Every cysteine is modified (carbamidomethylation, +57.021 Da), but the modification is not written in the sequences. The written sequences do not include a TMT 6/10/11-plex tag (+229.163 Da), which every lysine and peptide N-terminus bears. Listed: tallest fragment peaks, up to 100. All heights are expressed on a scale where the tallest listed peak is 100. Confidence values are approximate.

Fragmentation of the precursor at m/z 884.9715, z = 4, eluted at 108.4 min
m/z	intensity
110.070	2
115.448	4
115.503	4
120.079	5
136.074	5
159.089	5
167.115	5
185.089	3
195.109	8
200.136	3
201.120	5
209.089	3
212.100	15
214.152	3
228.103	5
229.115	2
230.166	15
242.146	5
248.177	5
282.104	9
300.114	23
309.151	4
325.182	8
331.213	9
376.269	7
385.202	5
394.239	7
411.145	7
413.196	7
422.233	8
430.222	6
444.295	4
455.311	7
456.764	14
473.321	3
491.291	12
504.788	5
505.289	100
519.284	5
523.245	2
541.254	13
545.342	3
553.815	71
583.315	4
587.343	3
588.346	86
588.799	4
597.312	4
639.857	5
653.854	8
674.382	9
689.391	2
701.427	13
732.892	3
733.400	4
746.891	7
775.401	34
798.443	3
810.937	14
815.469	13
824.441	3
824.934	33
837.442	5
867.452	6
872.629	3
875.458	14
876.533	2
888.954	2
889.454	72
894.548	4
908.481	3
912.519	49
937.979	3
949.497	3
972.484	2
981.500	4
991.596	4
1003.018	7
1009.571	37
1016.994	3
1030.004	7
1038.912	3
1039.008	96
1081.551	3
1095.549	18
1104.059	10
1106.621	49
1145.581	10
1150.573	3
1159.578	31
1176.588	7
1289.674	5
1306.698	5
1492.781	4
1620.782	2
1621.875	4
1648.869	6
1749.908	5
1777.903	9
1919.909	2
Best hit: TITEYAREIWGVEPSDLQIPPPNLPKD, 0.99
Monoisotopic mass: 3535.8968 Da | Error: -11.3 ppm | Backbone bonds with an ion: 24 of 26 | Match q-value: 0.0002 | Taxon: Mus musculus | Order not shown by the fragments: R7-E8, K26-D27
Fragment matches:
- 136.074: imm Y
- 159.089: imm W
- 167.115: internal-PP-CO
- 185.089: internal-PS
- 195.109: internal-PP
- 201.120: internal-VE-CO
- 212.100: internal-PN
- 214.152: internal-LQ-CO
- 229.115: internal-VE
- 230.166: intact tag
- 242.146: internal-LQ
- 282.104: internal-PSD-H2O
- 300.114: internal-PSD
- 309.151: internal-PPN
- 325.182: internal-PNL
- 331.213: b1
- 413.196: internal-VEPS
- 422.233: internal-PPNL
- 444.295: b2
- 455.311: internal-PK
- 456.764: y6^2
- 491.291: y2
- 505.289: y7^2
- 519.284: internal-PPPNL
- 541.254: internal-PSDLQ
- 545.342: b3
- 553.815: y8^2
- 588.346: y3
- 588.799: b8-NH3^2
- 597.312: b8^2
- 653.854: b9^2
- 674.382: b4
- 701.427: y4
- 746.891: b10^2
- 775.401: b11^2
- 798.443: y5-NH3
- 815.469: y5
- 824.934: b12^2
- 837.442: b5
- 876.533: internal-PPNLPK
- 889.454: b13^2
- 908.481: b6
- 912.519: y6
- 937.979: b14^2
- 972.484: b15-H2O^2
- 981.500: b15^2
- 1009.571: y7
- 1030.004: b16-H2O^2
- 1039.008: b16^2
- 1095.549: b17^2
- 1106.621: y8
- 1150.573: b18-H2O^2
- 1159.578: b18^2
- 1176.588: b8-NH3
- 1289.674: b9-NH3
- 1306.698: b9
- 1492.781: b10
- 1648.869: b12
- 1749.908: a13
- 1777.903: b13

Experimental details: This one is from Mus musculus. Sample details: run type: fraction series; material: striatum; mixed conditions: vehicle + L-dopa and sitagliptin + L-dopa; fraction: fraction 11. Proteolysis: trypsin. Data were collected with HCD fragmentation on Orbitrap Exploris 240.